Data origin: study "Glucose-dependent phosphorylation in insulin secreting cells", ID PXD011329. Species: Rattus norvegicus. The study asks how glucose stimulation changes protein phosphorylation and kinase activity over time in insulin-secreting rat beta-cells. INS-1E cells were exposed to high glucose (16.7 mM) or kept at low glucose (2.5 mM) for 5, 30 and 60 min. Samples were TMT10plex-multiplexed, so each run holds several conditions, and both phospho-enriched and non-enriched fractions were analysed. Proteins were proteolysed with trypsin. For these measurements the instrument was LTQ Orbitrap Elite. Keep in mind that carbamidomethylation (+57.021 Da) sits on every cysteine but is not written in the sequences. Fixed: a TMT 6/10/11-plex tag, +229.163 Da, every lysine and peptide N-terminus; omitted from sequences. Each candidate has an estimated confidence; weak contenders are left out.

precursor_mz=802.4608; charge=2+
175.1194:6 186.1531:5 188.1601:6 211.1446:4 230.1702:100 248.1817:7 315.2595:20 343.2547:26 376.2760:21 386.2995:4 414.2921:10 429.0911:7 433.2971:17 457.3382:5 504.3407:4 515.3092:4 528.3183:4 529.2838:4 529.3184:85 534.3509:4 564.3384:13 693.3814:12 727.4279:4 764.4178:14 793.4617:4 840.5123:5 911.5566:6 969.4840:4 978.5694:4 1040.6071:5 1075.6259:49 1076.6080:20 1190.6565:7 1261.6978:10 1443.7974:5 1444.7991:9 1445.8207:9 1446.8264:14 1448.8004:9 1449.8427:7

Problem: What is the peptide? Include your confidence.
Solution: IADPTLAEMGK
Probability: 0.99

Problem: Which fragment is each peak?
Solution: y1 376.2760, y2 433.2971, y3 564.3384, y4 693.3814, y5 764.4178, b1 343.2547, b2 414.2921, b3 529.3184, a1 315.2595, a2 386.2995, p-H2O²⁺ 793.4617, intact tag 230.1702

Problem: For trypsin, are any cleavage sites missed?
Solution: Count: 0.

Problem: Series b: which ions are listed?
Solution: b1, b2 and b3.

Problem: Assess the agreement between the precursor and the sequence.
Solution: That is an error of +0.9 ppm, since the calculated m/z is 802.4601.